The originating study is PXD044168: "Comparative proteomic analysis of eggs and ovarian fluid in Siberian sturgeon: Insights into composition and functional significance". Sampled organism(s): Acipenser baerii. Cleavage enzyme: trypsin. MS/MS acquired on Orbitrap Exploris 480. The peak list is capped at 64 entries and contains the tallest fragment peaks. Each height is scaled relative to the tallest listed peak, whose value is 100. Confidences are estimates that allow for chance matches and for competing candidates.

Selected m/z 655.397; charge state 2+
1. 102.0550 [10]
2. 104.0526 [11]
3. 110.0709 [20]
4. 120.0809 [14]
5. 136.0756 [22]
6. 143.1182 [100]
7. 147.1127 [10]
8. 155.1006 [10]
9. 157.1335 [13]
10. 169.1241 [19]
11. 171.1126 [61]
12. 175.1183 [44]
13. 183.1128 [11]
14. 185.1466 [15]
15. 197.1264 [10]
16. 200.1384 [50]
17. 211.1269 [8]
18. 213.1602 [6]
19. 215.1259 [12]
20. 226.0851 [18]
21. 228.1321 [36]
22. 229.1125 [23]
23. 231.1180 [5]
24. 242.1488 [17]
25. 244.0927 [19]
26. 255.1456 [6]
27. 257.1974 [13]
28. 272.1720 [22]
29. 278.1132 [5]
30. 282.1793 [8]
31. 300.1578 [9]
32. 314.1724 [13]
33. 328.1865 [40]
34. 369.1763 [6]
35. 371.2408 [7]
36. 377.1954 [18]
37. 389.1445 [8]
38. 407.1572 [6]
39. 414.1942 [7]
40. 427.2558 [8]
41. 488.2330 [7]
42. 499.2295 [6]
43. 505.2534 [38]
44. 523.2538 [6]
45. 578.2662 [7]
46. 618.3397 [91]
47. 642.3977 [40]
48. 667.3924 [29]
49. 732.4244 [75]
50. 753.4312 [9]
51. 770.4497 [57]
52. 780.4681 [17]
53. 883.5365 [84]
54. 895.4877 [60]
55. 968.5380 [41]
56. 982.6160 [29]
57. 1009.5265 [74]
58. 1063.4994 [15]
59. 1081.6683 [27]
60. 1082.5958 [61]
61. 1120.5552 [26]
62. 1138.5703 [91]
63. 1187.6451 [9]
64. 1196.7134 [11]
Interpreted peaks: 175.1183: y(1); 255.1456: y(2)-17; 272.1720: y(2); 314.1724: int(DVV); 328.1865: b(3); 371.2408: y(3); 427.2558: b(4); 642.3977: y(6); 753.4312: y(7)-17; 770.4497: y(7); 883.5365: y(8); 982.6160: y(9); 1081.6683: y(10); 1196.7134: y(11)
Best hit: IDVVLQTGLVPR (99%)
Chemical formula: C59H104N16O17
Monoisotopic mass: 1308.7765 Da
Intensity explained: 24%
Bonds covered: 9 of 11
Measured neutral mass: 1308.779 Da
Order not shown by the fragments: T7-L9
Likely also present: AVENYLIQMAR [z=2] - 171.1126: b(2); 300.1578: b(3); 377.1954: y(3); 505.2534: y(4); 618.3397: y(5)